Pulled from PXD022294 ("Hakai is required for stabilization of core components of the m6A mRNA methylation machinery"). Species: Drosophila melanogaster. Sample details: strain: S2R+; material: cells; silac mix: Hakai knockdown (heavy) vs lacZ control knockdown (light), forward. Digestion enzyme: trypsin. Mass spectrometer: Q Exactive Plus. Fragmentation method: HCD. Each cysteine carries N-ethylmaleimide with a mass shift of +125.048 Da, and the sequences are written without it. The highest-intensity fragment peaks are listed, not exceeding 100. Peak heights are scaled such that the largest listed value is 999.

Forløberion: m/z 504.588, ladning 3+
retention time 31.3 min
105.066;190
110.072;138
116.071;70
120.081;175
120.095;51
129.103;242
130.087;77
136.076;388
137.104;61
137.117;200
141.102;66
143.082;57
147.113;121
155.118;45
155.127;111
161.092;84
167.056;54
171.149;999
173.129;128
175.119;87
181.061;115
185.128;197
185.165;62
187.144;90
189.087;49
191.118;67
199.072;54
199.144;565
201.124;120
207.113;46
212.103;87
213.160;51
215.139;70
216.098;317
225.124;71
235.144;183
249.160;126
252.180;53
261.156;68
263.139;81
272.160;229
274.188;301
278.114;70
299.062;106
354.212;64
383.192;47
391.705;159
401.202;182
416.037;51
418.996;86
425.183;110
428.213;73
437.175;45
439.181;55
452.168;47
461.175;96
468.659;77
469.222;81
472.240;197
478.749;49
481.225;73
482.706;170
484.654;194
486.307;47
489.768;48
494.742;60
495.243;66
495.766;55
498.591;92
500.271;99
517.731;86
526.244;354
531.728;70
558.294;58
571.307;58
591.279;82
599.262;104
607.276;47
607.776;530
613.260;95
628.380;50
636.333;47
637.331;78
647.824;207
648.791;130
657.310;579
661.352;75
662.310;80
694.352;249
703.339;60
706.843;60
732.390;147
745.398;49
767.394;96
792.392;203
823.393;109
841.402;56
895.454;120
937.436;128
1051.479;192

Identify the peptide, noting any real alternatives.
1) VVVYNNEGHVESR[+10.0083] - secure, 99%

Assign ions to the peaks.
a2+ (171.149); y11++ (657.310); b2+ (199.144); y10++ (607.776); immonium Y (136.076); y9++ (526.244); y6+ (694.352); y2+ (272.160); y1+ (185.128); y9+ (1051.479); int(VY-CO) (235.144); y3+ (401.202); immonium H (110.072); y11-NH3++ (648.791); y8+ (937.436); y7+ (823.393); y10-NH3++ (599.262); y4+ (500.271); y9-NH3++ (517.731); int(VY) (263.139); y8++ (469.222); y5+ (637.331); int(YN) (278.114); y12++ (706.843); b5-NH3+ (558.294); y3-H2O+ (383.192)

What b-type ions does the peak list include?
b2.

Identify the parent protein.
6-phosphofructo 2-kinase/fructose 2,6-bisphosphatase long form (Pfrx, Q9VWH7), residues 441 to 453; it is shared, with other genes numbering 1.

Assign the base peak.
The ion at m/z 171.149 is a2+, corresponding to the first 2 residues (VV), charge 1+, minus CO.